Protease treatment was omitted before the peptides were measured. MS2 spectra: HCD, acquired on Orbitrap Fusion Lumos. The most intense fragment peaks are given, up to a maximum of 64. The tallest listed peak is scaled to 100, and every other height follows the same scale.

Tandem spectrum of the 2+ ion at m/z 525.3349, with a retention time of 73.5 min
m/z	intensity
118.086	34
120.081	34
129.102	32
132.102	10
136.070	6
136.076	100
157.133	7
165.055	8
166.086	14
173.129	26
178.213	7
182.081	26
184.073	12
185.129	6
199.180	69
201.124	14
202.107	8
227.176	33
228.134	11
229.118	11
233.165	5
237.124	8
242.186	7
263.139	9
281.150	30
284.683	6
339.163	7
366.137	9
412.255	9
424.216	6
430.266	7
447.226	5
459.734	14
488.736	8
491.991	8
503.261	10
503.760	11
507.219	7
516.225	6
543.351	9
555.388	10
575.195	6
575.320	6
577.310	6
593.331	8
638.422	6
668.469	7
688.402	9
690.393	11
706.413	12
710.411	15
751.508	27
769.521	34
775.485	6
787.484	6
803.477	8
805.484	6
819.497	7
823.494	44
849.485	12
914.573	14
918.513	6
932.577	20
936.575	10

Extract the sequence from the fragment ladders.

The precursor's neutral mass is 1048.655 Da, given m/z 525.3349 and charge 2+.

From the C-terminus, the y series, with water plus one proton (19.018) as its origin:
y1 118.086: +99.068 = V
y2 281.150: +163.064 = Y
y ion 710.411: +429.261 = an unassigned stretch
y ion 823.494: +113.083 = L/I
y ion 936.575: +113.081 = L/I
From the last y ion up to MH+: 113.09 = L/I

The b series goes from the N-terminus, and its starting value is a proton (1.007):
b2 227.176: +226.169 = a mass that would fit L/I + L/I
b ion 555.388: +328.212 = an unassigned stretch
b ion 668.469: +113.081 = L/I
b ion 769.521: +101.052 = T
b ion 932.577: +163.056 = Y
Final b -> MH+ less water: 99.07 = V

Joining the ladders at b 555.388 and y 710.411: 215.13 = maybe K + S; order not shown

Together the steps give LLL[gap 215.13]LTYV, with each open stretch written as its mass. Each L may be isoleucine.

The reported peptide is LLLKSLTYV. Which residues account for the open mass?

215.13 Da is KS, whose residues add up to 215.127.
Calculated mass 1048.653 Da; observed 1048.655 Da.

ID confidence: 0.99
Peak labels: 136.076 (imm Y), 199.180 (a2), 823.494 (y7), 769.521 (b7), 118.086 (y1), 227.176 (b2), 281.150 (y2), 751.508 (b7-18), 173.129 (internal-SL-28), 932.577 (b8), 710.411 (y6), 201.124 (internal-SL), 914.573 (b8-18), 555.388 (b5), 936.575 (y8), 412.255 (y7^2), 263.139 (y2-18), 668.469 (b6), 242.186 (internal-LK), 430.266 (internal-KSLT), 805.484 (y7-18)